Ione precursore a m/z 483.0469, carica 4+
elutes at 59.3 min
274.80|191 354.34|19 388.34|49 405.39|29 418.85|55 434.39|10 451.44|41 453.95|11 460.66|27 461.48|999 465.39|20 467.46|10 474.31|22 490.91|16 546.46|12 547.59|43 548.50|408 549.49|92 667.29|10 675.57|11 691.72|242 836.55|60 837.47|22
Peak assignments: y1 +K[TMTpro] at 451.44 | y2 +P at 548.50 | y2++ at 274.80 | b4 at 836.55 | b4++ at 418.85 | b6++ +LK[TMTpro] at 691.72 | y2 isotope at 549.49 | b4 isotope at 837.47
Candidate peptides: {"[TMTpro]-ELC[Carbamidomethyl]ELK[TMTpro]PK[TMTpro]": 0.99}
Elemental formula: C68[13C]21H152N14[15N]6O23S | Calculated monoisotopic mass: 1928.1587 Da | Share of listed intensity explained: 46% | Cleavages seen: 3 of 7 | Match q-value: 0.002 | Source protein: Cysteine and histidine-rich domain-containing protein 1 (CHORDC1, Q9UHD1) | Residues: 84-91 | Protein's organism: Homo sapiens | Stretches of unproven order: E1-E4, L5-K6

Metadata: In terms of species, the sample is from Homo sapiens. Sample details: strain: HEK293T; material: cell lysate, soluble fraction after heating; treatment: thermal gradient 42-62 °C (PISA). Proteins were cut into peptides with trypsin. For these measurements the instrument was Orbitrap Eclipse and fragmentation was done by CID. Fragment m/z values are accurate only to about 0.5.